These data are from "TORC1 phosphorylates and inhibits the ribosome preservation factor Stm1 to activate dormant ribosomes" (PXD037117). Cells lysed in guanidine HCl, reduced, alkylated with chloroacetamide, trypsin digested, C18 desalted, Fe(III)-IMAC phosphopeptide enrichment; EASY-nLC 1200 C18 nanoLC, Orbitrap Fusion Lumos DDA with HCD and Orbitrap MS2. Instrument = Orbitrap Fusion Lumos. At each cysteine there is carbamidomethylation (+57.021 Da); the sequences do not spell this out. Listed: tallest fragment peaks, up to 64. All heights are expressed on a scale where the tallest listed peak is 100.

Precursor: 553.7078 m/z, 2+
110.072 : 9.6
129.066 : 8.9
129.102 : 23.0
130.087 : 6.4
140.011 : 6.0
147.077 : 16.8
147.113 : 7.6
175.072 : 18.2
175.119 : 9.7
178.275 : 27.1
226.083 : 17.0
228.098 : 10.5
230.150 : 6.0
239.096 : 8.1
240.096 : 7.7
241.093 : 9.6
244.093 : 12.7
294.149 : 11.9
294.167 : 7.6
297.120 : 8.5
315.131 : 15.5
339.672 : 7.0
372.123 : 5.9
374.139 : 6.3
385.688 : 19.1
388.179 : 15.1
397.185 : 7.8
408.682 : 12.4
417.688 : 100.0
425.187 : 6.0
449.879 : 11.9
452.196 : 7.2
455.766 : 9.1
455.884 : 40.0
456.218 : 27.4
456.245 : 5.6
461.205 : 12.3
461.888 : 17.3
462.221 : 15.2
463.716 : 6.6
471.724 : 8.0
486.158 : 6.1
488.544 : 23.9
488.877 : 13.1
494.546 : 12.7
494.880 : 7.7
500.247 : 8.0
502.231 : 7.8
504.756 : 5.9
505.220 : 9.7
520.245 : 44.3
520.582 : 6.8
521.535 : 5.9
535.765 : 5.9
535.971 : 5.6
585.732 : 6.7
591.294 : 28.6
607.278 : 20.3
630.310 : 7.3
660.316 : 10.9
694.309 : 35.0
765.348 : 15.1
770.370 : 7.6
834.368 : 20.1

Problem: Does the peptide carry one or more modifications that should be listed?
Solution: Yes. Modification entry: phosphorylation on S3 and oxidation on M9.

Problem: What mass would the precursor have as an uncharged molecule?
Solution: Result 1105.401 Da; calc: (m/z − 1.00728) × 2.

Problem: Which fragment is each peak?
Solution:
129.102,y1-H2O+
130.087,y1-NH3+
147.077,a2+
147.113,y1+
175.072,b2+
230.150,y2-CH4SO+
244.093,b3-H3PO4+
294.149,y2+
315.131,b4-H3PO4+
374.139,int PEM[+15.9949]
417.688,y8-H3PO4++
456.245,y4-CH4SO+
461.205,y9-H3PO4++
502.231,y4-H2O+
520.245,y4+
607.278,y5+
630.310,y6-CH4SO+
694.309,y6+
765.348,y7+
834.368,y8-H3PO4+

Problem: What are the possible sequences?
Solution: SSS[+79.9663]ASSPEM[+15.9949]K
Match confidence: 95%

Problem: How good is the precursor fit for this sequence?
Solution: The calculated m/z comes out at 553.7072, for an error of +1.1 ppm.

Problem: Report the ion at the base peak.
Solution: m/z 417.688 is labelled y8-H3PO4++, which refers to the last 8 residues (SASSPEMK), charge 2+ after loss of phosphoric acid.

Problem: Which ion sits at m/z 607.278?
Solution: The identity of the m/z 607.278 peak is y5+: the last 5 residues (SPEMK), charge 1+.